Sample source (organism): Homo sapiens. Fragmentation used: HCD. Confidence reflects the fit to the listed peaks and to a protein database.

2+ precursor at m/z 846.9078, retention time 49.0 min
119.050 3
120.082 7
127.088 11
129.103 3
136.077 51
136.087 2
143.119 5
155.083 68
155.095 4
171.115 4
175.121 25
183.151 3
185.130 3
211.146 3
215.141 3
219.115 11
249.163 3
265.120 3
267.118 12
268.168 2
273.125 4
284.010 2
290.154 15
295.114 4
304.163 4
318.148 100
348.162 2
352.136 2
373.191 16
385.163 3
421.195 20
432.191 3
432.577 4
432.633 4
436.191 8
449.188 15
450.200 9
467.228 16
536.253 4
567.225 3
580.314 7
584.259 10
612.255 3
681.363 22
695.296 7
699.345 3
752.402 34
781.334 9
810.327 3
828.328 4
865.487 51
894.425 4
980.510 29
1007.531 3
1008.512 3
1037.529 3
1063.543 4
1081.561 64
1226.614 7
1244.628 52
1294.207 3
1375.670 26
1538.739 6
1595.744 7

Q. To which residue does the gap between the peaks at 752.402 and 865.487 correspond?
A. Gap of 113.085 observed, consistent with residue mass 113.084 for leucine or isoleucine (L/I).

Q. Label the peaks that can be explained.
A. 127.09 a(2), 136.08 imm(Y), 155.08 b(2), 175.12 y(1), 185.13 int. LA, 215.14 int. TI, 265.12 int. YT, 267.12 int. YM-CO, 290.15 a(3), 295.11 int. YM, 304.16 y(2), 318.15 b(3), 352.14 int. GYM, 421.20 a(4), 449.19 b(4), 450.20 y(3)-NH3, 467.23 y(3), 580.31 y(4), 584.26 a(5), 612.26 b(5), 681.36 y(5), 695.30 b(6)-H2O, 752.40 y(6), 810.33 b(7)-H2O, 828.33 b(7), 865.49 y(7), 980.51 y(8), 1063.54 y(9)-H2O, 1081.56 y(9), 1226.61 y(10)-H2O, 1244.63 y(10), 1375.67 y(11), 1538.74 y(12), 1595.74 y(13)

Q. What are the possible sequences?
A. PGYMYTDLATIYER
Assignment confidence: 99%
Other candidates: n/a